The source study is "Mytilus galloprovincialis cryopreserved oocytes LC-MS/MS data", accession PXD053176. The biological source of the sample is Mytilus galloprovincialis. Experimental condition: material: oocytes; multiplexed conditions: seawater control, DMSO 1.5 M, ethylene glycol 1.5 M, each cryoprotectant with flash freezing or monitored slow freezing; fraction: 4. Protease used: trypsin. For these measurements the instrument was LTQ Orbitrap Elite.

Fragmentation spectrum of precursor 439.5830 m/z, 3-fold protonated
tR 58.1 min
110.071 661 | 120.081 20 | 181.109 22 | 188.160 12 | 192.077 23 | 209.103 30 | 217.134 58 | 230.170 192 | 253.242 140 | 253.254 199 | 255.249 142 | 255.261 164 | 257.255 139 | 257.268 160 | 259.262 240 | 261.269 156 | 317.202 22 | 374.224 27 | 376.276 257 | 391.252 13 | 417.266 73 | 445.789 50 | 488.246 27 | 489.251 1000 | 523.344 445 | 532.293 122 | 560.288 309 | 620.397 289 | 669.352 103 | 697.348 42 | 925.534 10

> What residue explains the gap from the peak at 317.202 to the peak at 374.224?
Peak-to-peak difference 57.022; matches glycine (G), residue mass 57.021.

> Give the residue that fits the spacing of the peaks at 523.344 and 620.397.
gap=97.053; residue=proline (P); residue mass=97.053

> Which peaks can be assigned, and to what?
110.071 immonium H; 120.081 immonium F; 181.109 AH-CO internal; 209.103 AH internal; 230.170 cleaved tag; 317.202 b(1); 374.224 b(2); 376.276 y(1); 489.251 b(3); 523.344 y(2); 532.293 a(4); 560.288 b(4); 620.397 y(3); 669.352 a(5); 697.348 b(5)

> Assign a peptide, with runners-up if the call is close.
[TMT6plex]-SGDAHPFK[TMT6plex]
Match confidence: secure

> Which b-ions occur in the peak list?
b1, b2, b3, b4 and b5.

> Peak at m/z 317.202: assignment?
m/z 317.202: b(1), the first residue (S), charge 1+.

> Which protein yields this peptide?
Reticulon-like protein (MGAL_10B026016, A0A8B6EAE0), residues 236 to 243.

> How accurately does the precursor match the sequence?
Against the calculated m/z of 439.5836, the error is -1.4 ppm.